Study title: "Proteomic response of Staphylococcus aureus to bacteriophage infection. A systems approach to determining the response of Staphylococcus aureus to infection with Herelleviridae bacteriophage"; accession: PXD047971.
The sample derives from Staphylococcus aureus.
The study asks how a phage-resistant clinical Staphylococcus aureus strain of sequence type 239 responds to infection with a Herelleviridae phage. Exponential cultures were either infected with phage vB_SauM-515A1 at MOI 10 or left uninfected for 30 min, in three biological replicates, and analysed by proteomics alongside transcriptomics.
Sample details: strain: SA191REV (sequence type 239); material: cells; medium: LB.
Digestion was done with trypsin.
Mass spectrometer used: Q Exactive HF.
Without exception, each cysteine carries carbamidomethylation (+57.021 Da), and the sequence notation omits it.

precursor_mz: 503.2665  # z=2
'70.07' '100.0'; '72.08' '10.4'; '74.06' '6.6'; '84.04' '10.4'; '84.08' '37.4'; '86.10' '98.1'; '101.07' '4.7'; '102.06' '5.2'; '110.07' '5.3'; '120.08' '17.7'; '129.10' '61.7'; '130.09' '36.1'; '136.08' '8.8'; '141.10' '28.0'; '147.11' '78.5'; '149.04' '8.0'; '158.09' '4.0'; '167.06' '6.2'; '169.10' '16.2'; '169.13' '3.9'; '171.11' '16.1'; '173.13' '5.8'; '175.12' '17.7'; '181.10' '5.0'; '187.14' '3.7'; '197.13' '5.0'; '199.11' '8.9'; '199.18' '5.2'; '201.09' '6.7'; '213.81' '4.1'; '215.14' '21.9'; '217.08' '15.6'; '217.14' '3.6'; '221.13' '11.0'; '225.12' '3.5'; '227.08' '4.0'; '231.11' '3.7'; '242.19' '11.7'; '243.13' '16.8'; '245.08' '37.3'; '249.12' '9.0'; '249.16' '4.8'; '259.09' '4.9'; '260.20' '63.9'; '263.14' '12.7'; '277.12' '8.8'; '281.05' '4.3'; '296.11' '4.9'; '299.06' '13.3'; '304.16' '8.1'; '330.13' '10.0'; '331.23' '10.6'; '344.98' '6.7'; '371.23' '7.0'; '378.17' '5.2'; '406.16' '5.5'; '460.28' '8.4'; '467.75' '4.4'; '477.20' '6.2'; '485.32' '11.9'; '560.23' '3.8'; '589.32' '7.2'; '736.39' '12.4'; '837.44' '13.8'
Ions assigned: 147.11 y1 +K, 260.20 y2 +L, 331.23 y3 +A, 460.28 y4 +E, 589.32 y5 +E, 736.39 y6 +F, 837.44 y7 +T, 467.75 y8²⁺ +P, 169.10 b2 +AP, 129.10 y1-H2O, 130.09 y1-NH3, 242.19 y2-H2O, 141.10 a2, 171.11 int(PT-CO), 181.10 int(PT-H2O), 199.11 int(PT), 201.09 int(EA), 221.13 int(TF-CO), 231.11 int(TF-H2O), 249.12 int(TF), 259.09 int(EE), 277.12 int(FE), 330.13 int(EEA), 378.17 int(TFE), 406.16 int(FEE), 477.20 int(FEEA), 70.07 imm P, 74.06 imm T, 84.04 imm E-H2O, 84.08 imm K-NH3, 86.10 imm L/I, 102.06 imm E, 120.08 imm F
Call: APTFEEALK, probability 99%
Formula: C46H72N10O15
Calculated mass: 1004.5179 Da
Error: +0.6 ppm
Explained intensity: 73%
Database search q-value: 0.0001
Source protein: Amidophosphoribosyltransferase (purF, P65831)
Location: 150-158
Taxon: Staphylococcus aureus
Precursor neutral mass: 1004.518 Da